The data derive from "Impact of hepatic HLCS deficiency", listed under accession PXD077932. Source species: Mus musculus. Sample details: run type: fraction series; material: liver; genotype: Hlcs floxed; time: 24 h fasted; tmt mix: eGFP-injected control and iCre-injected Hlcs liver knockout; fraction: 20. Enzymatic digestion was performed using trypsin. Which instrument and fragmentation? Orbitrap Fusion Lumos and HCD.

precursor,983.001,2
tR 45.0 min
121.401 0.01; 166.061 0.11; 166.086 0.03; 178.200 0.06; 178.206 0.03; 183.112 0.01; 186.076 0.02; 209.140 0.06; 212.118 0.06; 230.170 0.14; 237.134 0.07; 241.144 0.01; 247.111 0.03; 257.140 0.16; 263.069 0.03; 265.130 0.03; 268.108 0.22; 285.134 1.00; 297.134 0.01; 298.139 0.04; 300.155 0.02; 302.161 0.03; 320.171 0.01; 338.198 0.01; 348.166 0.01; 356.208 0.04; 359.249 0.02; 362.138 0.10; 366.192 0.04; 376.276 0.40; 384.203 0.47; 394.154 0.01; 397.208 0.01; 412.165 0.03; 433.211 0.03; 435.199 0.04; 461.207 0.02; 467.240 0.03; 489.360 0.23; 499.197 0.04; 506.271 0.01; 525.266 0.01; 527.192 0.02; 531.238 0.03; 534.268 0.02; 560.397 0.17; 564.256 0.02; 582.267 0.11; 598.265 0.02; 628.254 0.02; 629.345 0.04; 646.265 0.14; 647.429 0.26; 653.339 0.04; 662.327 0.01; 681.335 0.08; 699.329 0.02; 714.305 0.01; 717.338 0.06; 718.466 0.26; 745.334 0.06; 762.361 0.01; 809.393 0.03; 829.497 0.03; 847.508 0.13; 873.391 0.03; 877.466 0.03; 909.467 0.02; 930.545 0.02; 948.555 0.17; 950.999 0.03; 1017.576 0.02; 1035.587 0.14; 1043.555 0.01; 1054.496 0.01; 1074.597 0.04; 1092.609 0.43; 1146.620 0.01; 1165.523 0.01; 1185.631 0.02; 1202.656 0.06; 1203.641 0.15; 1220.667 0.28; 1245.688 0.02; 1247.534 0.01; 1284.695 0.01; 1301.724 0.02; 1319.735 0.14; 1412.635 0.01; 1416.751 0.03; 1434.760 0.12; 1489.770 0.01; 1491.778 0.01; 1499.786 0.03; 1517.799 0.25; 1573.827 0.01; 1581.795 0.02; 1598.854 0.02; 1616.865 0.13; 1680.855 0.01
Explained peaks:
* 376.276 = y1 +K(+229.16)
* 489.360 = y2 +I
* 560.397 = y3 +A
* 647.429 = y4 +S
* 718.466 = y5 +A
* 847.508 = y6 +E
* 948.555 = y7 +T
* 1035.587 = y8 +S
* 1092.609 = y9 +G
* 1220.667 = y10 +Q
* 1319.735 = y11 +V
* 1434.760 = y12 +D
* 1581.795 = y13 +M(+15.99)
* 1680.855 = y14 +V
* 909.467 = y15++ +H
* 285.134 = b2 +FH
* 384.203 = b3 +V
* 531.238 = b4 +M(+15.99)
* 646.265 = b5 +D
* 745.334 = b6 +V
* 873.391 = b7 +Q
* 1247.534 = b11
* 359.249 = y1-NH3
* 829.497 = y6-H2O
* 930.545 = y7-H2O
* 1017.576 = y8-H2O
* 1074.597 = y9-H2O
* 1202.656 = y10-H2O
* 1203.641 = y10-NH3
* 1301.724 = y11-H2O
* 1416.751 = y12-H2O
* 1517.799 = y13-CH4SO
* 1616.865 = y14-CH4SO
* 877.466 = y15-CH4SO++
* 366.192 = b3-H2O
* 467.240 = b4-CH4SO
* 582.267 = b5-CH4SO
* 628.254 = b5-H2O
* 681.335 = b6-CH4SO
* 809.393 = b7-CH4SO
* 1054.496 = b10-CH4SO
* 1412.635 = b14-CH4SO
* 257.140 = a2
* 356.208 = a3
* 717.338 = a6
* 950.999 = precursor-CH4SO++
* 209.140 = internal HV-CO
* 237.134 = internal HV
* 247.111 = internal VM(+15.99)
* 263.069 = internal M(+15.99)D
* 362.138 = internal VM(+15.99)D
* 461.207 = internal VM(+15.99)DV
* 499.197 = internal HVM(+15.99)D
* 230.170 = intact tag
Match: FHVM(+15.99)DVQGSTEASAIK(+229.16)
Reliability: 99%
Next best: none in contention
PTMs: oxidation on M4 and a TMT 6/10/11-plex tag on K16 | Explained intensity: 84% | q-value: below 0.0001 | Source protein: Protein disulfide-isomerase A4 (Pdia4, P08003) | Residues: 364-379 | Stretches of unproven order: none